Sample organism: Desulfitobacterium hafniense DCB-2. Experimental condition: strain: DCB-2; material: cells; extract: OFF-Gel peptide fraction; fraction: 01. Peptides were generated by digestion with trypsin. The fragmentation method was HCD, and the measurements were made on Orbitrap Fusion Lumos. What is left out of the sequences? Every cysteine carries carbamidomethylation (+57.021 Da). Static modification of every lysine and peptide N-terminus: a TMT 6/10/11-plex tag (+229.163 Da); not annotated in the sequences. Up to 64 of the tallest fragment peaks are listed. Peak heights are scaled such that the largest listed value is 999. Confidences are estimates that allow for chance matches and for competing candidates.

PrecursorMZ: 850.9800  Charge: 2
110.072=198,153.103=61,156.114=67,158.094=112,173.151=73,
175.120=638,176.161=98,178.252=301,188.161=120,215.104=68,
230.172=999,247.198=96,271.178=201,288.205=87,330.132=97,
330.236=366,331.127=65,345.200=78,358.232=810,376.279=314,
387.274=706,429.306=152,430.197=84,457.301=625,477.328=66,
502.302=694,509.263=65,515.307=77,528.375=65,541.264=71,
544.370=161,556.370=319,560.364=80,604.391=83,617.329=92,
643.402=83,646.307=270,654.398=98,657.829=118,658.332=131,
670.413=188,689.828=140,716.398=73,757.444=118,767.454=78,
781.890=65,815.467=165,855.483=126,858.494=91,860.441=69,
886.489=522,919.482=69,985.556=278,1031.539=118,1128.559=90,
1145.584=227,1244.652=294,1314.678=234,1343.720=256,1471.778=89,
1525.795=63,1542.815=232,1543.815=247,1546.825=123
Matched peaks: {"175.120": "y1", "288.205": "y2", "387.274": "y3", "502.302": "y4", "617.329": "y5", "716.398": "y6", "815.467": "y7", "1031.539": "y9", "1145.584": "y10", "1244.652": "y11", "1343.720": "y12", "358.232": "b1", "457.301": "b2", "556.370": "b3", "670.413": "b4", "757.444": "b5", "886.489": "b6", "985.556": "b7", "1314.678": "b10", "158.094": "y1-NH3", "271.178": "y2-NH3", "1128.559": "y10-NH3", "330.236": "a1", "429.306": "a2", "528.375": "a3", "858.494": "a6", "215.104": "internal VD", "330.132": "internal VDD", "331.127": "internal NSE", "430.197": "internal VNSE", "230.172": "cleaved tag"}
Interpretation: QVVNSEVVDDVLR, probability 99%
PTMs: only the fixed ones; Mass error: +8.6 ppm; Cleavages seen: 12 of 12; Protein's organism: Desulfitobacterium hafniense; Precursor neutral mass: 1699.945 Da